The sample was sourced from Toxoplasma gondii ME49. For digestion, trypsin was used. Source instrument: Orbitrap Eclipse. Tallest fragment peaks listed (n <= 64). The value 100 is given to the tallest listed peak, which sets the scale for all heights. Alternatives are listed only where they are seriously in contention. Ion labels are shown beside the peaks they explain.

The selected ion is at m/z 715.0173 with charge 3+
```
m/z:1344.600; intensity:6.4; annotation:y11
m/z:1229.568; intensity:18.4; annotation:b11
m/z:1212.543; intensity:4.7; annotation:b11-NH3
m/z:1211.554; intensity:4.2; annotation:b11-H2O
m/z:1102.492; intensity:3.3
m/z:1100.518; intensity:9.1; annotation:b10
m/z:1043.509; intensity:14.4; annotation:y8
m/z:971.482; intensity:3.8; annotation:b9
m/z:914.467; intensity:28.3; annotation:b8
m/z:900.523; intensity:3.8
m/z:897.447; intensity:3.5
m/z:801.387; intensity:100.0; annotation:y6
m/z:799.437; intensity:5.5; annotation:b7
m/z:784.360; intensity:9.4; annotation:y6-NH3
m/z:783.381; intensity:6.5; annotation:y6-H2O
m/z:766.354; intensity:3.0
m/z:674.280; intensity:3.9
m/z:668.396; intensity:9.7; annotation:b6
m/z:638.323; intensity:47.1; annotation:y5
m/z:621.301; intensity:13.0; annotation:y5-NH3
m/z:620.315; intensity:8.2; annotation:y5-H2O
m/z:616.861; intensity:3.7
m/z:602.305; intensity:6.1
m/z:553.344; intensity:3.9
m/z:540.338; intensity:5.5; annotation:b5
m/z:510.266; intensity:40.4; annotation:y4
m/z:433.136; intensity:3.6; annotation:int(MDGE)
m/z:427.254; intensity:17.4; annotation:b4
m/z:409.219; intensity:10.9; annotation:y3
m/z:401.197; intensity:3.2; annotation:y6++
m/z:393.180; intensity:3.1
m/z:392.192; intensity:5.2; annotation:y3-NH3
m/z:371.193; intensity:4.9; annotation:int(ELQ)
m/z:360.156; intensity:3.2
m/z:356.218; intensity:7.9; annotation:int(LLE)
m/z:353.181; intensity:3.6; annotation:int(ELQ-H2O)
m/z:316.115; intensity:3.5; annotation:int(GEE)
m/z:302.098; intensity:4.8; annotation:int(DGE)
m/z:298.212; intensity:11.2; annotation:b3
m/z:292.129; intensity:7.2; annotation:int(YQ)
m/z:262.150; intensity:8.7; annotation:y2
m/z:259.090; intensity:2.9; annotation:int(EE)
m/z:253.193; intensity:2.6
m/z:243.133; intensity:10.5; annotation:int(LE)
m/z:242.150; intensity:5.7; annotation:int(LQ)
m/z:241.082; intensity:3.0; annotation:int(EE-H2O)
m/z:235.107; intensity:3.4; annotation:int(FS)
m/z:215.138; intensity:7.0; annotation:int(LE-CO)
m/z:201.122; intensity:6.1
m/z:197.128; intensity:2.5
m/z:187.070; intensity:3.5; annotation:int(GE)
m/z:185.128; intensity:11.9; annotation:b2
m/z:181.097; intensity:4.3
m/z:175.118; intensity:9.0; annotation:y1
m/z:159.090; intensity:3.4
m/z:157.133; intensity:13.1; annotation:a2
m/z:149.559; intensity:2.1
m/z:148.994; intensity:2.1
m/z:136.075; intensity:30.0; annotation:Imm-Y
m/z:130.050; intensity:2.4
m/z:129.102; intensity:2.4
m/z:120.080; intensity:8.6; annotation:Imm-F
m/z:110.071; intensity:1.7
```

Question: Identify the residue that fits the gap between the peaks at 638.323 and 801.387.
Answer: A difference of 163.064 is observed; it matches tyrosine (Y), residue mass 163.063.

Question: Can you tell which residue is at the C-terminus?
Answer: Arginine (R)

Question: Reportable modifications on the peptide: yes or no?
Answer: None to report.

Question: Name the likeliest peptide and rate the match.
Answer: ALLELQMDGEEIYQTFSR
Posterior probability: 0.99